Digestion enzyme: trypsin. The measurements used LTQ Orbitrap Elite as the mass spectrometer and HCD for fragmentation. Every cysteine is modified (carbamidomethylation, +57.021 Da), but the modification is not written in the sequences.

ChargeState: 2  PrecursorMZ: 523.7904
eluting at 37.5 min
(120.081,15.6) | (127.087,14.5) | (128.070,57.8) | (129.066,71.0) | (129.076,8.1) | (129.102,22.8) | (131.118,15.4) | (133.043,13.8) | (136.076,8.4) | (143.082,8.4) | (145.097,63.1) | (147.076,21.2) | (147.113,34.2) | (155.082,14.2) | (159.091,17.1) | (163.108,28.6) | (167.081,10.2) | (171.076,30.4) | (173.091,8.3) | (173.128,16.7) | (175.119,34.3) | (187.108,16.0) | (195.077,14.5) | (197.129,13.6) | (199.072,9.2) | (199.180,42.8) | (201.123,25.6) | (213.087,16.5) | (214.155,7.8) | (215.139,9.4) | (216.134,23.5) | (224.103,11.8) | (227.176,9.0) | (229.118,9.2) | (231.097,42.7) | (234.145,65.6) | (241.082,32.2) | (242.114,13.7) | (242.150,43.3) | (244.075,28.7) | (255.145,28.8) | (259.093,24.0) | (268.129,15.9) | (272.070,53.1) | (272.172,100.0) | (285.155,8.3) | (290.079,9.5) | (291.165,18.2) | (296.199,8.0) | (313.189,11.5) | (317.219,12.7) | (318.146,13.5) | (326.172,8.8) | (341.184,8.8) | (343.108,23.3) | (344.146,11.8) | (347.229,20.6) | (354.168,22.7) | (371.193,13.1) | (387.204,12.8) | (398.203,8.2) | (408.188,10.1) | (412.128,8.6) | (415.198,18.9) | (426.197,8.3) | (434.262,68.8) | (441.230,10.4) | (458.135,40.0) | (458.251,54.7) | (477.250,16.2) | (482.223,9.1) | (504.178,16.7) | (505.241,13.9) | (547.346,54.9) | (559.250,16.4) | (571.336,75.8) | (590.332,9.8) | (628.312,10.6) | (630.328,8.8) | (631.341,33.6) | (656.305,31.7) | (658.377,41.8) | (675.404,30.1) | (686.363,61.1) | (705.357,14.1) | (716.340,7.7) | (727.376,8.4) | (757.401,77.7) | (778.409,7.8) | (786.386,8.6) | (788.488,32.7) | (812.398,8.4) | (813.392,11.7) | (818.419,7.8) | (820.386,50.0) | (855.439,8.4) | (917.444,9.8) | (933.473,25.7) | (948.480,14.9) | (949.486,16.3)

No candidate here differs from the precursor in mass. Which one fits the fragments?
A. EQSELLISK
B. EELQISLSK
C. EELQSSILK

Answer: B

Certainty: almost certain
Labelled peaks: y1-H2O (129.102), y1 (147.113), y2-H2O (216.134), a2 (231.097), y2 (234.145), b2-H2O (241.082), b2 (259.093), y3 (347.229), b3-H2O (354.168), int. ELQ (371.193), y4 (434.262), b4-H2O (482.223), y5 (547.346), y6-NH3 (658.377), y6 (675.404), y7 (788.488)
Another precursor seems to contribute: ILDDICVAK, charge 2, m/z 523.78; its peaks: b2 (227.176), y3 (317.219), y4 (477.250), y5 (590.332), y6 (705.357), y7 (820.386), y8 (933.473)